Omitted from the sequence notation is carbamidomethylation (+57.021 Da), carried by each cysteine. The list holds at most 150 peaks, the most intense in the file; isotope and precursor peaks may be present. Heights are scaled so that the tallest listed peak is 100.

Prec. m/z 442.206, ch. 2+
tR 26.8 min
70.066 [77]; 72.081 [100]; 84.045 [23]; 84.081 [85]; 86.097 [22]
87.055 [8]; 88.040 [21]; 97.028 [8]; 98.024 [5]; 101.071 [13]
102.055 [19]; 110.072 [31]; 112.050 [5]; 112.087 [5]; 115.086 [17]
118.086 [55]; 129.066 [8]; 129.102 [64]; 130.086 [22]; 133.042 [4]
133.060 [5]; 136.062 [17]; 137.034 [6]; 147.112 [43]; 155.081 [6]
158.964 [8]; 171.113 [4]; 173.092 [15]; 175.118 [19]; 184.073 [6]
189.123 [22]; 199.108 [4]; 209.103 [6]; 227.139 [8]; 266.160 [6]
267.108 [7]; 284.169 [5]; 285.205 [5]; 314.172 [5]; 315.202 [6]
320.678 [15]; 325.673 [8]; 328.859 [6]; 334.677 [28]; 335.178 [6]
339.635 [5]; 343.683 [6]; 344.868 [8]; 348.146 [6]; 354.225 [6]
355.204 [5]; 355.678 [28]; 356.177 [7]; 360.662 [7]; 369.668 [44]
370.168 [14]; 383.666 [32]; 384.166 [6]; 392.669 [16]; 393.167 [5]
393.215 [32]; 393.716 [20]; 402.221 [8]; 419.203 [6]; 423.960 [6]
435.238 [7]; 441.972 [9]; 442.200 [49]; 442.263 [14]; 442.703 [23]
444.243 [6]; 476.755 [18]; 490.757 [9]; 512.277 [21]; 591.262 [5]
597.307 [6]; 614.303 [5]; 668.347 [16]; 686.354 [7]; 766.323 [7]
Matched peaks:
mz,ion
72.081,V immonium
84.045,E-H2O immonium
84.081,K-NH3 immonium
102.055,E immonium
112.087,R-NH3 immonium
118.086,y1
171.113,y2-H2O
189.123,y2
285.205,b2
334.677,b7-H3PO4^2+
335.178,b7-H3PO4^2+ M+1
339.635,b6-NH3^2+
348.146,b6^2+
354.225,b3-H3PO4
383.666,b7^2+
384.166,b7^2+ M+1
393.215,precursor-H3PO4^2+
393.716,precursor-H3PO4^2+ M+1
597.307,b6-H3PO4
668.347,b7-H3PO4
766.323,b7
Sequence: KRS(+79.97)GEGAV, 95%
Explained intensity: 37%
Source protein: ATP-dependent 6-phosphofructokinase (PFKM, F6WXS8)
Position in protein: 844-851
Organism: Macaca mulatta
Residues whose order the peaks leave open: K1-R2, S3-G6

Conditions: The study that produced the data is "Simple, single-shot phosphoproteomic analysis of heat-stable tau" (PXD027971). The study covers Macaca mulatta and Rattus norvegicus. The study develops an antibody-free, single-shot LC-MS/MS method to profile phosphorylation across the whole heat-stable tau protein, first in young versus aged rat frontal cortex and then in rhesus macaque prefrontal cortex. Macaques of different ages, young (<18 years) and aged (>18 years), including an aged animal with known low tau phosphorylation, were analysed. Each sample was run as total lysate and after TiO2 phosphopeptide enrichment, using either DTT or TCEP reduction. Sample details: material: dorsolateral prefrontal cortex; time: 19.5 years of age; age group: aged, low tau phosphorylation; extract: heat-stable fraction, TiO2 phosphopeptide enrichment. Proteolytic enzyme: trypsin. Acquisition instrument: Q Exactive.